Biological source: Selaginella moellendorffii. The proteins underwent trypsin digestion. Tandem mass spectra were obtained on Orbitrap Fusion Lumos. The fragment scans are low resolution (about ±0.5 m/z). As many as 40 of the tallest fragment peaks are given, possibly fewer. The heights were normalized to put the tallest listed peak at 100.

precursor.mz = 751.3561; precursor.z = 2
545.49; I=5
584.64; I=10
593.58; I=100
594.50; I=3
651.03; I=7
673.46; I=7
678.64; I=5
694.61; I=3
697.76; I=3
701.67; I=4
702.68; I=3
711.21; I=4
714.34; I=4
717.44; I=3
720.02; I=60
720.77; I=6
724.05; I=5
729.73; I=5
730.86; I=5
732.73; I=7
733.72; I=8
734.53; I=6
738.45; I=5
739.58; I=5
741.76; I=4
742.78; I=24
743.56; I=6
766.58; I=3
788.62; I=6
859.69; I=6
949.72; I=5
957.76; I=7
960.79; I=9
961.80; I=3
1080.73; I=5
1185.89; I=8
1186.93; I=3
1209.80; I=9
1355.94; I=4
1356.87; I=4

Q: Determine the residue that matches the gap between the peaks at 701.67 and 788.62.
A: Taking the difference yields 86.95, in agreement with serine (S), residue mass 87.03.

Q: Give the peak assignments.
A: 545.49 [y4], 584.64 [y10-H2O++], 593.58 [y10++], 651.03 [y11++], 694.61 [y12++], 701.67 [y5], 742.78 [precursor-H2O++], 788.62 [y6], 859.69 [y7], 957.76 [b9], 960.79 [y8], 961.80 [y8 13C], 1185.89 [y10], 1186.93 [y10 13C], 1355.94 [b12], 1356.87 [b12 13C]

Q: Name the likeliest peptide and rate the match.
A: NSDPQTASRPWDK
Estimated confidence: 0.99